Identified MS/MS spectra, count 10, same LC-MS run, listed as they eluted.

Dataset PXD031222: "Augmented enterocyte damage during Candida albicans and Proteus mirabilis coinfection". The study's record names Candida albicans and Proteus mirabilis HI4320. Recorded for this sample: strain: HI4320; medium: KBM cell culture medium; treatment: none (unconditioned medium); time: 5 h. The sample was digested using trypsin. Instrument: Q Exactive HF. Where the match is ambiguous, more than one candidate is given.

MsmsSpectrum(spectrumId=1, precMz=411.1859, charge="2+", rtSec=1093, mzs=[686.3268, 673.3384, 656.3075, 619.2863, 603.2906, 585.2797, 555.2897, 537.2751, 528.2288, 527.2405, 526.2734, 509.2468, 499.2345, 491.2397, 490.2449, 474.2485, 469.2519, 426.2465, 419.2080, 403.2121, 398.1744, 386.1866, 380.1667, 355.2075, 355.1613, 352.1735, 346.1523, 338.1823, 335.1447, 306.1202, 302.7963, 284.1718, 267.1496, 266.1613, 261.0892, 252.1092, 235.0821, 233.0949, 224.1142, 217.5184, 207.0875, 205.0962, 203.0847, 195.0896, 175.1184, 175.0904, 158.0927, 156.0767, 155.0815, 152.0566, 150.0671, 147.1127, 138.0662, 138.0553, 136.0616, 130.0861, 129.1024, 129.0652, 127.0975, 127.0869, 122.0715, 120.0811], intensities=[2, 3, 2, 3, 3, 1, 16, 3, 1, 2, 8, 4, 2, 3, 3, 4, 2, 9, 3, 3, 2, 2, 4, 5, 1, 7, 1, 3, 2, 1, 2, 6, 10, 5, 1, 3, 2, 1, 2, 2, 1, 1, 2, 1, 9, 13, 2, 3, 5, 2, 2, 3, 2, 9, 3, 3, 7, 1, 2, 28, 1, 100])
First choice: AM[Oxidation]EAPMR - 0.85
Modified residues: oxidation on M2
Mass error: +0.1 ppm
Protein: Chaperonin GroEL (groEL, B4EXE2)
Observed mass: 820.357 Da
Peaks accounted for: b2-CH4SO = 155.08 | y1-NH3 = 158.09 | y1 = 175.12 | b4-CH4SO = 355.16 | y3-NH3 = 386.19 | y3 = 403.21 | y4 = 474.25 | y5-H2O = 585.28 | y5 = 603.29 | y6-CH4SO = 686.33

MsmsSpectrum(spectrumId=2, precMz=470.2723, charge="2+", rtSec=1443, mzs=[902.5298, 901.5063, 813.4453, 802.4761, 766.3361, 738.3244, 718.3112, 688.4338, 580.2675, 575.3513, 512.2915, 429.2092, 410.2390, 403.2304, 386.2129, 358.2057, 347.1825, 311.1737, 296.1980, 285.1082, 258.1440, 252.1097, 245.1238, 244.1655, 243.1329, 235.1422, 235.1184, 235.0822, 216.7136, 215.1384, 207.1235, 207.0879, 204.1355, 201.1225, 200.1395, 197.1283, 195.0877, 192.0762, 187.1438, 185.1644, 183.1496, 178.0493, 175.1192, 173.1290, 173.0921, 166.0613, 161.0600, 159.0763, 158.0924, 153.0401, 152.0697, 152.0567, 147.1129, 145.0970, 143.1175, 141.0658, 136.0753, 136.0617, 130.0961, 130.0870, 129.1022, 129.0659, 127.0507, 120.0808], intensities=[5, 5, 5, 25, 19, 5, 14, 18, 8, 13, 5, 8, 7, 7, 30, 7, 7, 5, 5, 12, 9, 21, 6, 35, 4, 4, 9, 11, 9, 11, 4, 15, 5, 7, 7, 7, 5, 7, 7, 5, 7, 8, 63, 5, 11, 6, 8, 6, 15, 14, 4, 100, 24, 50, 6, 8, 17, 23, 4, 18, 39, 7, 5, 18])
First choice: HNITVLSR - 0.95
Modified residues: none
Mass error: +0.3 ppm
Protein: Cell division inhibitor, NAD(P)-binding (PMI1781, B4EZE9)
Observed mass: 938.530 Da
Peaks accounted for: y1-NH3 = 158.09 | y1 = 175.12 | b2-NH3 = 235.08 | y2-NH3 = 245.12 | b2 = 252.11 | b3-H2O = 347.18 | y3-NH3 = 358.21 | y5 = 575.35 | y6 = 688.43 | y7 = 802.48

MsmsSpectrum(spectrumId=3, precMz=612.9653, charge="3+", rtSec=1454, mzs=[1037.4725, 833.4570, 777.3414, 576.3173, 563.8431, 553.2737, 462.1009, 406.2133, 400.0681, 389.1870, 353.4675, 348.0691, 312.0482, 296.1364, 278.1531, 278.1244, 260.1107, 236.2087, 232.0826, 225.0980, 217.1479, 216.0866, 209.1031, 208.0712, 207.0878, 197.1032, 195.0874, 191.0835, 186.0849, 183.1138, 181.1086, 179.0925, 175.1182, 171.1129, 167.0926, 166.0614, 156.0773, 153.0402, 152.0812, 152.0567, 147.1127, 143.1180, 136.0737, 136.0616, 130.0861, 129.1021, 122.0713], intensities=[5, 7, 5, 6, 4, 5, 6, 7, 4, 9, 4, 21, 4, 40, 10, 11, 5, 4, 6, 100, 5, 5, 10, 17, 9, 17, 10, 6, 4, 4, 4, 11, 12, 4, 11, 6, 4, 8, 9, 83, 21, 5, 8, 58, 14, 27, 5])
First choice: SHAPYSHSHSGIAVQMK - 0.90
Modified residues: none
Mass error: +0.2 ppm
Protein: Cytidine deaminase (cdd, B4ESY3)
Observed mass: 1835.874 Da
Peaks accounted for: y1-H2O = 129.10 | y1-NH3 = 130.09 | Imm-Y = 136.07 | int(GI-CO) = 143.12 | y1 = 147.11 | int(GI) = 171.11 | int(HA-CO) = 181.11 | a2 = 197.10 | b2-H2O = 207.09 | int(HA) = 209.10 | b2 = 225.10 | b3-H2O = 278.12 | y2 = 278.15 | b3 = 296.14 | y3-NH3 = 389.19 | y3 = 406.21 | y5 = 576.32 | y8 = 833.46

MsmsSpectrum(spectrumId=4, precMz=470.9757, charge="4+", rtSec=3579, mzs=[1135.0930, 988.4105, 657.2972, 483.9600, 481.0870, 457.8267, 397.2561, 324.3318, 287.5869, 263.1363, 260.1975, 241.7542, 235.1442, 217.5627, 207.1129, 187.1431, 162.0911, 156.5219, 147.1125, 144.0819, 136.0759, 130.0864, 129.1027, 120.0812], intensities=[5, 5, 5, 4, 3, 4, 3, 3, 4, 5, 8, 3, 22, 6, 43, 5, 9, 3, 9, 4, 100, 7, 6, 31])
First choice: YVSFSEDHELNYHLK - 0.90
Modified residues: none
Mass error: -0.2 ppm
Protein: Uncharacterized protein (PMI3449, B4F2L6)
Observed mass: 1879.874 Da
Peaks accounted for: Imm-F = 120.08 | y1-H2O = 129.10 | y1-NH3 = 130.09 | Imm-Y = 136.08 | y1 = 147.11 | a2 = 235.14 | y2 = 260.20 | b2 = 263.14 | y3 = 397.26

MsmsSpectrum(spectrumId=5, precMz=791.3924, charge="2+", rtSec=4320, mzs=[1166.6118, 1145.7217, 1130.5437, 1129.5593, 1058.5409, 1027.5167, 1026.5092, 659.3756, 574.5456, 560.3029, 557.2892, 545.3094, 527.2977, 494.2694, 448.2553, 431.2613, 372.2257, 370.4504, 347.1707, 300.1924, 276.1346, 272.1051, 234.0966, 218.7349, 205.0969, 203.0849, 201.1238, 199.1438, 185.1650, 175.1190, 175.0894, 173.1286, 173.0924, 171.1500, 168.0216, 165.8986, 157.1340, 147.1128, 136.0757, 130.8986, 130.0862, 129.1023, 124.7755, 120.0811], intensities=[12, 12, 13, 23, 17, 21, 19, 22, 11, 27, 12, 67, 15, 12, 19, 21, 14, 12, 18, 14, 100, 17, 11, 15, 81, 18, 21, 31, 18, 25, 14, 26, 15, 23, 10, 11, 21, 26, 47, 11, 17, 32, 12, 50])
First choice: FGAIAGC[Carbamidomethyl]M[Oxidation]VVEGNIK - 0.90
Modified residues: carbamidomethylation on C7 and oxidation on M8
Mass error: +0.7 ppm
Protein: Translation initiation factor IF-2 (infB, B4F2B9)
Observed mass: 1580.770 Da
Peaks accounted for: Imm-F = 120.08 | y1-H2O = 129.10 | y1-NH3 = 130.09 | y1 = 147.11 | b2 = 205.10 | b3 = 276.13 | y4 = 431.26 | y5 = 560.30 | y6 = 659.38 | y11-CH4SO = 1129.56

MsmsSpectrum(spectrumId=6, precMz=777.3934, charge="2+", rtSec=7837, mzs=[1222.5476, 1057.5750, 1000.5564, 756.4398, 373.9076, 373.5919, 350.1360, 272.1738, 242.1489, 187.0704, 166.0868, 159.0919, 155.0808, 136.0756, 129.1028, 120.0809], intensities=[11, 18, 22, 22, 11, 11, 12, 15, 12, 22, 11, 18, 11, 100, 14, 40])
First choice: GEYFGPFPNSLAVR - 0.90
Modified residues: none
Mass error: +3.1 ppm
Protein: UvrABC system protein C (uvrC, B4EXV4)
Observed mass: 1552.772 Da
Peaks accounted for: Imm-F = 120.08 | Imm-Y = 136.08 | int(GP) = 155.08 | b2 = 187.07 | b3 = 350.14 | y7 = 756.44 | y9 = 1000.56 | y10 = 1057.58

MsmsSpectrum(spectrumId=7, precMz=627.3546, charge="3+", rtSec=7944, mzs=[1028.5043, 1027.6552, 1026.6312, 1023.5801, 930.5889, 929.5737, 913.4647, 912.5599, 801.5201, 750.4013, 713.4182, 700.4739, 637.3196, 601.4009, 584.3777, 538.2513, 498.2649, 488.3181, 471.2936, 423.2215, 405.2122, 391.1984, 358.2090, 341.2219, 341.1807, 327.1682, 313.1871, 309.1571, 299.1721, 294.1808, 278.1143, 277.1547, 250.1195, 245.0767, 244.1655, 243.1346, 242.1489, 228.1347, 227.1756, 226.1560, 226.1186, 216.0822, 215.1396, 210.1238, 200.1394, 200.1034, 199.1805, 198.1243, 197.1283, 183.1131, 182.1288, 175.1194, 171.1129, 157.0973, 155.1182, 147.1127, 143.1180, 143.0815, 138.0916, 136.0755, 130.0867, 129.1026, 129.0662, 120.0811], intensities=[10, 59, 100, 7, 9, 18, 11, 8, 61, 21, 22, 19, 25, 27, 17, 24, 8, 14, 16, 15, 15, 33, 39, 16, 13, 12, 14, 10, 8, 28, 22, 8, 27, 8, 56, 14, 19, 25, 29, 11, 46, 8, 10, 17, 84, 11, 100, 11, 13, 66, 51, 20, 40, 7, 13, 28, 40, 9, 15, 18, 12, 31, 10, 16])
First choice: VAAAQGVELGTGIELINPK - 0.99
Modified residues: none
Mass error: +0.3 ppm
Protein: Phosphate acetyltransferase (pta, B4EZE0)
Observed mass: 1879.042 Da
Peaks accounted for: y1-H2O = 129.10 | y1-NH3 = 130.09 | a2 = 143.12 | y1 = 147.11 | b2 = 171.11 | y2-H2O = 226.16 | b3 = 242.15 | y2 = 244.17 | b4 = 313.19 | y3-NH3 = 341.18 | y3 = 358.21 | y4 = 471.29 | b6 = 498.26 | y5 = 584.38 | y6 = 713.42 | y10-H2O = 1023.58
Likely co-fragmented peptide: LINYLVDEFK (2+), giving b2 = 227.18 | y2 = 294.18 | y3 = 423.22 | y4 = 538.25 | y5 = 637.32 | y6 = 750.40 | y7 = 913.46

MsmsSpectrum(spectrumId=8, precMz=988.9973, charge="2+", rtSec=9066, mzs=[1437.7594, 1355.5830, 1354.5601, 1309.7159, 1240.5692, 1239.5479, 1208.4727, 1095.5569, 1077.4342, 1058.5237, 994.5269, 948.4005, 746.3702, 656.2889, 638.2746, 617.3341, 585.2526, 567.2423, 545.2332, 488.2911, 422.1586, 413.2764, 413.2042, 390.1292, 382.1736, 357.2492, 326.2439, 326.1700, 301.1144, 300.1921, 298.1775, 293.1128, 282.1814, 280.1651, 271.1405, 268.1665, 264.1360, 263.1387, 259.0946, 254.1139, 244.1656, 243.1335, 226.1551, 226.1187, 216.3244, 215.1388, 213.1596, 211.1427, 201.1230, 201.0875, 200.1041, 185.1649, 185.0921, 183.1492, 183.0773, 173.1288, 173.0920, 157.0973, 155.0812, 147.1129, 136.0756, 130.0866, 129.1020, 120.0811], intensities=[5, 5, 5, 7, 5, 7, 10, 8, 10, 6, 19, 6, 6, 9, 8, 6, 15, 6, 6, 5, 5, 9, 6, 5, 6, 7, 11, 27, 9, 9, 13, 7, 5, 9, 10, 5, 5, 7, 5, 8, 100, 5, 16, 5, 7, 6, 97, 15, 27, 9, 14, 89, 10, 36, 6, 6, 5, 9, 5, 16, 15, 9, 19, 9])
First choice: LVISPLDGSDAYEEMIPK - 0.99
Modified residues: none
Mass error: -0.6 ppm
Protein: DNA-directed RNA polymerase subunit beta' (rpoC, B4EYU8)
Observed mass: 1975.980 Da
Peaks accounted for: y1-H2O = 129.10 | y1-NH3 = 130.09 | Imm-Y = 136.08 | y1 = 147.11 | int(SP-CO) = 157.10 | int(IS-CO) = 173.13 | int(PL-CO) = 183.15 | int(SP) = 185.09 | a2 = 185.16 | int(IS) = 201.12 | int(PL) = 211.14 | b2 = 213.16 | y2-H2O = 226.16 | y2 = 244.17 | int(EE) = 259.09 | int(ISP-H2O) = 280.17 | int(VIS-H2O) = 282.18 | int(YE) = 293.11 | int(ISP) = 298.18 | int(VIS) = 300.19 | int(PLD) = 326.17 | b3 = 326.24 | y3 = 357.25 | int(SPLD) = 413.20 | b4 = 413.28 | int(YEE) = 422.16 | y4 = 488.29 | int(PLDGSD) = 585.25 | y5 = 617.33 | y6 = 746.37 | y11 = 1239.55

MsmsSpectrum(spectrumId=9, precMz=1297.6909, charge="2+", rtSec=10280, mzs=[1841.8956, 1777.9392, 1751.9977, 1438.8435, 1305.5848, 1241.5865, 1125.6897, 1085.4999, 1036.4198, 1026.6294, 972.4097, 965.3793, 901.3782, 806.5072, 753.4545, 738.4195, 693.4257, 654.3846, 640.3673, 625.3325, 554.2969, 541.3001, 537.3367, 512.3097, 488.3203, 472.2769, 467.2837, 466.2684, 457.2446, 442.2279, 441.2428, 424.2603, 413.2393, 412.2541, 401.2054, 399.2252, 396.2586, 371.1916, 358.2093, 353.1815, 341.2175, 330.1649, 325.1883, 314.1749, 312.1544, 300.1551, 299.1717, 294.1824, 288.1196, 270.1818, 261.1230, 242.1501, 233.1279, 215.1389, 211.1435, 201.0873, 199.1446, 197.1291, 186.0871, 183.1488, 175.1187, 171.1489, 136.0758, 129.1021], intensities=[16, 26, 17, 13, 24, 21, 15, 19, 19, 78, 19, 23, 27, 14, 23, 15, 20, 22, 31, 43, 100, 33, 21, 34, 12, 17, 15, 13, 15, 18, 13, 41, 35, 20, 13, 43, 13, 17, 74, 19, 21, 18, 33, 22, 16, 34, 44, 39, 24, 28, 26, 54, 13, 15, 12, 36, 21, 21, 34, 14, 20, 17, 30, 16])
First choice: VVAELQLPINVIGVLAGC[Carbamidomethyl]ENM[Oxidation]PGGK - 0.90
Modified residues: carbamidomethylation on C18 and oxidation on M21
Mass error: +2.5 ppm
Protein: Probable cytosol aminopeptidase (pepA, B4F2N1)
Observed mass: 2593.367 Da
Peaks accounted for: y1-H2O = 129.10 | a2 = 171.15 | b2 = 199.14 | int(LAG) = 242.15 | b3 = 270.18 | int(VAE) = 300.16 | int(PIN) = 325.19 | int(GVLA) = 341.22 | int(ELQ-H2O) = 353.18 | y4 = 358.21 | int(ELQ) = 371.19 | b4 = 399.23 | int(VAEL) = 413.24 | int(AELQ) = 442.23 | b5 = 512.31 | int(PINVI) = 537.34 | b6 = 640.37 | b7 = 753.45 | y9 = 965.38 | y10 = 1036.42 | y11-CH4SO = 1085.50 | y13 = 1305.58 | y18-CH4SO = 1777.94

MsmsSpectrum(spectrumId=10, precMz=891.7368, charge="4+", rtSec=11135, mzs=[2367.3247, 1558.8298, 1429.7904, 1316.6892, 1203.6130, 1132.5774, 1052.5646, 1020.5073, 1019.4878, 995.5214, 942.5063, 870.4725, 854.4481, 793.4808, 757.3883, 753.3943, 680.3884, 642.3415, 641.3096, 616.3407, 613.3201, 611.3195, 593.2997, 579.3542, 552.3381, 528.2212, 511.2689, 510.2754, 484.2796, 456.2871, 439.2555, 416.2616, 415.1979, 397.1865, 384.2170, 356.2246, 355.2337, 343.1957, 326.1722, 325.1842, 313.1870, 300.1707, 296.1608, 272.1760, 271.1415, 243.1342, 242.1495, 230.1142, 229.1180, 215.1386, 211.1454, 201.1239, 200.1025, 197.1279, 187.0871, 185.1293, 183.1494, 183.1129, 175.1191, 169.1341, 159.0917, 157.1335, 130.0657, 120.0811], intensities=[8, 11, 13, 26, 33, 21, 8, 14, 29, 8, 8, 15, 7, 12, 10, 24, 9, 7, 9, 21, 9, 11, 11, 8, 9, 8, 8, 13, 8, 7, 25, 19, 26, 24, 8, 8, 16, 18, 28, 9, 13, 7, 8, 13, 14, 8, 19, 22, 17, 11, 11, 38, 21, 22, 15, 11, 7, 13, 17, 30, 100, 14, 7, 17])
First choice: EVWLTQLAQAISDPVELLQLLALEHHAELQR - 0.90
Modified residues: none
Mass error: +0.9 ppm
Protein: L-lysine 2,3-aminomutase (PMI2531, B4EXD0)
Observed mass: 3562.918 Da
Peaks accounted for: int(LA-CO) = 157.13 | Imm-W = 159.09 | int(PV-CO) = 169.13 | y1 = 175.12 | int(LA) = 185.13 | int(PV) = 197.13 | int(AQ) = 200.10 | a2 = 201.12 | int(LT) = 215.14 | b2 = 229.12 | int(TQ) = 230.11 | int(QL) = 242.15 | int(EL) = 243.13 | int(AQA) = 271.14 | int(WL-CO) = 272.18 | int(WL) = 300.17 | int(QLA) = 313.19 | int(LTQ-H2O) = 325.18 | int(PVE) = 326.17 | int(LTQ) = 343.20 | int(LLQ) = 355.23 | b3-H2O = 397.19 | b3 = 415.20 | y3 = 416.26 | int(PVEL) = 439.26 | int(ELLQ) = 484.28 | b4-H2O = 510.28 | int(PVELL) = 552.34 | b5-H2O = 611.32 | y5 = 616.34 | y6 = 753.39 | b6 = 757.39 | b7 = 870.47 | y9 = 1132.58 | y10 = 1203.61 | y12 = 1429.79